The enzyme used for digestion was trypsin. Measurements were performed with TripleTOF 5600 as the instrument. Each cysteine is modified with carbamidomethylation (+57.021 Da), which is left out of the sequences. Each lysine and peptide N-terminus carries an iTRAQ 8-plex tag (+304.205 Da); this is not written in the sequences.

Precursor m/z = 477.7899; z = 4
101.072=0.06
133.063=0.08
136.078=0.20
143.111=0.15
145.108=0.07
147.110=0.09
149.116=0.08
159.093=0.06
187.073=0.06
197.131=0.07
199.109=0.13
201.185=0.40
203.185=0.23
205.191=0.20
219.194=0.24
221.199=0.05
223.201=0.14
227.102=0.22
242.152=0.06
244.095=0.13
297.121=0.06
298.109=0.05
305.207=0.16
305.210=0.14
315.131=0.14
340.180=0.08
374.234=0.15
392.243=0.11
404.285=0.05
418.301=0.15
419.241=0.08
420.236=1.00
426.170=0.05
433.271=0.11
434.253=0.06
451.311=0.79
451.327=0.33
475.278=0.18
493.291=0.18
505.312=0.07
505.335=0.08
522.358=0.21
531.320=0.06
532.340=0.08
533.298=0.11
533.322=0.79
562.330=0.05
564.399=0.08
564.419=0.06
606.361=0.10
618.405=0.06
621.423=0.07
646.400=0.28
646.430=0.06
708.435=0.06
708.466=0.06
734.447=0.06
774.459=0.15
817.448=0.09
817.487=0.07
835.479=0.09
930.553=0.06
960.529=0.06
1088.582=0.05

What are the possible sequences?
STLQTLPEIVAK (confidence 0.99)

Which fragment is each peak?
101.07	imm. Q
305.21	intact tag
392.24	b1
451.31	y1
475.28	b2-H2O
493.29	b2
505.34	y2-NH3
522.36	y2
621.42	y3
708.44	y10++
734.45	b4
817.49	b5-H2O
835.48	b5
930.55	b6-H2O

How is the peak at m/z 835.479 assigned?
That's b5 at m/z 835.479, in other words the first 5 residues (STLQT), charge 1+.